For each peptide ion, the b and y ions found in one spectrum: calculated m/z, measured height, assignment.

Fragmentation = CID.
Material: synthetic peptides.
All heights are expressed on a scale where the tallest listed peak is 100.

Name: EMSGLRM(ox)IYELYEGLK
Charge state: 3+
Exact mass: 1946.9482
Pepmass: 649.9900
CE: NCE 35
#质荷比 相对强度 归属
260.197 4 y2
261.090 5 b2
305.166 3 y5(2+)
317.218 14 y3
348.122 2 b3
405.144 4 b4
411.186 3 b7(2+)
426.229 5 y7(2+)
446.261 22 y4
467.728 12 b8(2+)
507.761 35 y8(2+)
518.228 8 b5
549.260 14 b9(2+)
564.303 10 y9(2+)
609.324 100 y5
613.781 23 b10(2+)
637.820 36 y10(2+)
670.323 8 b11(2+)
674.329 5 b6
715.871 28 y11(2+)
722.408 73 y6
751.855 4 b12(2+)
772.413 7 y12(2+)
800.924 12 y13(2+)
816.376 9 b13(2+)
821.364 10 b7
844.440 40 y14(2+)
844.887 40 b14(2+)
851.451 85 y7
901.429 12 b15(2+)
909.960 6 y15(2+)
934.448 7 b8
1014.514 80 y8
1097.512 3 b9
1127.598 3 y9
1274.634 1 y10
1339.638 1 b11
1430.735 1 y11
1600.840 1 y13

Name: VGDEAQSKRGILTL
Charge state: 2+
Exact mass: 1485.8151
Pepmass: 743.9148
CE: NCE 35
#质荷比 相对强度 归属
233.150 3 y2
272.124 6 b3
346.234 3 y3
401.167 5 b4
408.198 2 b8(2+)
444.287 4 y8(2+)
459.318 1 y4
472.204 7 b5
486.249 3 b9(2+)
508.317 4 y9(2+)
514.760 3 b10(2+)
516.339 2 y5
571.302 30 b11(2+)
600.262 19 b6
608.356 100 y11(2+)
627.844 43 b12(2+)
665.870 22 y12(2+)
672.440 27 y6
678.367 51 b13(2+)
687.294 59 b7
694.381 23 y13(2+)
800.535 12 y7
815.389 6 b8
887.567 32 y8
971.490 13 b9
1015.626 19 y9
1028.512 3 b10
1086.663 19 y10
1141.596 18 b11
1215.706 1 y11
1254.680 7 b12
1330.733 1 y12
1355.728 1 b13
1387.754 1 y13

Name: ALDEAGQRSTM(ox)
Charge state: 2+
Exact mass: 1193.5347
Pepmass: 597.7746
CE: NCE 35
#质荷比 相对强度 归属
166.053 1 y1
185.128 6 b2
267.101 15 y2
300.155 15 b3
348.161 1 y6(2+)
354.133 12 y3
383.679 4 y7(2+)
421.212 1 b8(2+)
429.198 14 b4
448.201 2 y8(2+)
500.235 27 b5
505.714 28 y9(2+)
510.234 38 y4
515.252 3 b10(2+)
557.257 15 b6
562.256 5 y10(2+)
638.293 17 y5
685.315 15 b7
695.314 100 y6
766.351 46 y7
841.416 32 b8
895.394 15 y8
928.448 25 b9
1010.421 23 y9
1029.496 38 b10
1123.505 1 y10

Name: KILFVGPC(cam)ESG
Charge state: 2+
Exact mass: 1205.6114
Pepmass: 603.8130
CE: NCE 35
#质荷比 相对强度 归属
242.186 4 b2
292.114 2 y3
301.207 1 b5(2+)
355.270 55 b3
378.244 1 b7(2+)
452.145 4 y4
458.260 1 b8(2+)
502.339 45 b4
522.781 10 b9(2+)
549.197 15 y5
566.297 44 b10(2+)
606.219 1 y6
658.429 15 b6
705.287 44 y7
755.481 1 b7
852.356 100 y8
915.512 11 b8
965.440 14 y9
1044.555 22 b9
1078.524 1 y10

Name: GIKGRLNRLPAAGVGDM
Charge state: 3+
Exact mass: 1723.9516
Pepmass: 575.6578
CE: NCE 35
#质荷比 相对强度 归属
171.113 1 b2
265.085 4 y2
299.208 1 b3
313.211 2 b6(2+)
322.107 2 y3
356.229 1 b4
370.232 1 b7(2+)
421.175 1 y4
448.283 2 b8(2+)
478.197 3 y5
493.758 4 y10(2+)
504.825 4 b9(2+)
512.330 2 b5
549.234 2 y6
550.779 1 y11(2+)
553.351 6 b10(2+)
588.870 5 b11(2+)
607.322 1 y12(2+)
620.271 1 y7
624.388 7 b12(2+)
652.899 16 b13(2+)
685.372 2 y13(2+)
702.433 55 b14(2+)
713.883 5 y14(2+)
717.324 2 y8
730.944 34 b15(2+)
739.457 4 b7
777.930 12 y15(2+)
788.458 100 b16(2+)
830.408 1 y9
834.472 1 y16(2+)
895.558 1 b8
986.509 2 y10
1008.643 1 b9
1100.552 1 y11

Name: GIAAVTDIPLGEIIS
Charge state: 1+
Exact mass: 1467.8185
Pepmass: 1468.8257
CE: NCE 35
#质荷比 相对强度 归属
412.255 1 b5
461.261 1 y4
513.303 1 b6
518.282 1 y5
628.330 4 b7
631.366 1 y6
728.419 100 y7
741.414 22 b8
838.467 3 b9
841.503 14 y8
951.551 7 b10
956.530 1 y9
1008.572 5 b11
1057.578 5 y10
1137.615 36 b12
1156.646 2 y11
1227.683 3 y12
1250.699 68 b13
1298.720 4 y13
1363.783 72 b14
1411.804 1 y14

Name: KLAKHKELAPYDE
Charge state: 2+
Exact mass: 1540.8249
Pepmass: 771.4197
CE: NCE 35
#质荷比 相对强度 归属
242.186 1 b2
263.087 1 y2
313.223 1 b3
418.261 1 b7(2+)
426.151 2 y3
441.318 8 b4
474.803 1 b8(2+)
510.322 2 b9(2+)
523.203 44 y4
551.264 1 y9(2+)
558.848 3 b10(2+)
578.377 3 b5
594.241 13 y5
615.312 1 y10(2+)
640.380 18 b11(2+)
650.830 4 y11(2+)
697.893 100 b12(2+)
706.472 9 b6
707.325 18 y6
707.372 18 y12(2+)
835.515 3 b7
836.367 3 y7
948.599 17 b8
964.462 7 y8
1019.636 74 b9
1101.521 16 y9
1116.689 1 b10
1229.616 3 y10
1279.752 1 b11
1300.653 3 y11
1394.779 1 b12
1413.737 1 y12

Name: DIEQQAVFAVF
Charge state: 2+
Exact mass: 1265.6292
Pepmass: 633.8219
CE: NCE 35
#质荷比 相对强度 归属
229.118 2 b2
265.155 11 y2
336.192 7 y3
358.161 5 b3
483.260 66 y4
486.219 7 b4
582.329 24 y5
614.278 17 b5
653.366 10 y6
685.315 28 b6
781.424 6 y7
784.384 100 b7
909.483 5 y8
931.452 24 b8
1002.489 66 b9
1038.526 2 y9
1101.557 43 b10
1151.609 1 y10

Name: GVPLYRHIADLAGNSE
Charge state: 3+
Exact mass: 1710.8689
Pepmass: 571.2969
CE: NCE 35
#质荷比 相对强度 归属
235.092 4 y2
254.150 1 b3
349.135 1 y3
367.234 1 b4
406.157 1 y4
412.232 1 b7(2+)
468.774 2 b8(2+)
477.194 1 y5
504.293 1 b9(2+)
513.746 100 y10(2+)
530.297 1 b5
561.806 1 b10(2+)
590.278 1 y6
618.348 2 b11(2+)
653.867 9 b12(2+)
673.328 1 y12(2+)
682.378 7 b13(2+)
686.398 1 b6
705.305 1 y7
729.870 1 y13(2+)
739.399 19 b14(2+)
776.342 1 y8
778.397 11 y14(2+)
782.915 29 b15(2+)
823.457 1 b7
827.931 1 y15(2+)
889.426 1 y9
936.541 1 b8
1007.578 1 b9
1026.485 1 y10
1122.605 1 b10
1306.727 1 b12

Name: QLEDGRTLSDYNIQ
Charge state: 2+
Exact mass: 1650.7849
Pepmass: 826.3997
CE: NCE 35
#质荷比 相对强度 归属
242.150 2 b2
260.160 7 y2
371.193 5 b3
374.203 4 y3
486.219 4 b4
537.267 10 y4
543.241 1 b5
555.283 1 y9(2+)
558.270 1 b10(2+)
583.794 1 y10(2+)
639.802 2 b11(2+)
641.307 4 y11(2+)
652.294 4 y5
696.823 48 b12(2+)
699.342 4 b6
705.828 8 y12(2+)
739.326 36 y6
753.365 100 b13(2+)
762.370 3 y13(2+)
800.390 7 b7
852.410 3 y7
913.474 13 b8
953.457 3 y8
1000.506 7 b9
1109.559 2 y9
1115.533 14 b10
1166.580 16 y10
1278.596 13 b11
1281.607 17 y11
1392.639 14 b12
1410.650 10 y12
1505.723 13 b13
1523.734 1 y13

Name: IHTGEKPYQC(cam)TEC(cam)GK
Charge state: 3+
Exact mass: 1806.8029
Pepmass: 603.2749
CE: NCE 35
#质荷比 相对强度 归属
204.134 1 y2
205.113 1 b4(2+)
247.107 1 y4(2+)
251.150 18 b2
352.198 2 b3
364.165 4 y3
377.647 1 y6(2+)
382.208 1 b7(2+)
409.219 1 b4
441.676 1 y7(2+)
463.740 1 b8(2+)
493.208 1 y4
527.769 3 b9(2+)
538.262 2 b5
571.734 11 y9(2+)
594.255 20 y5
635.781 5 y10(2+)
658.309 1 b11(2+)
666.357 1 b6
700.303 2 y11(2+)
722.830 3 b12(2+)
728.813 26 y12(2+)
754.286 4 y6
763.410 1 b7
779.337 100 y13(2+)
802.845 1 b13(2+)
831.356 3 b14(2+)
847.867 1 y14(2+)
882.344 1 y7
926.473 1 b8
1045.408 1 y8
1054.532 1 b9
1142.460 3 y9
1214.562 1 b10
1270.555 1 y10
1444.653 1 b12
1456.620 1 y12

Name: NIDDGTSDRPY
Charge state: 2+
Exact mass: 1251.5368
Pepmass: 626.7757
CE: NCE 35
#质荷比 相对强度 归属
182.081 1 y1
228.134 17 b2
279.134 21 y2
319.151 1 y5(2+)
343.161 5 b3
369.674 1 y6(2+)
398.185 1 y7(2+)
435.235 10 y3
455.699 1 y8(2+)
458.188 8 b4
487.712 1 b9(2+)
513.212 2 y9(2+)
515.210 3 b5
536.239 7 b10(2+)
550.262 9 y4
569.754 7 y10(2+)
616.257 4 b6
637.294 25 y5
703.289 3 b7
738.342 8 y6
795.363 18 y7
818.316 5 b8
910.390 19 y8
974.417 30 b9
1025.417 100 y9
1071.470 1 b10
1138.501 1 y10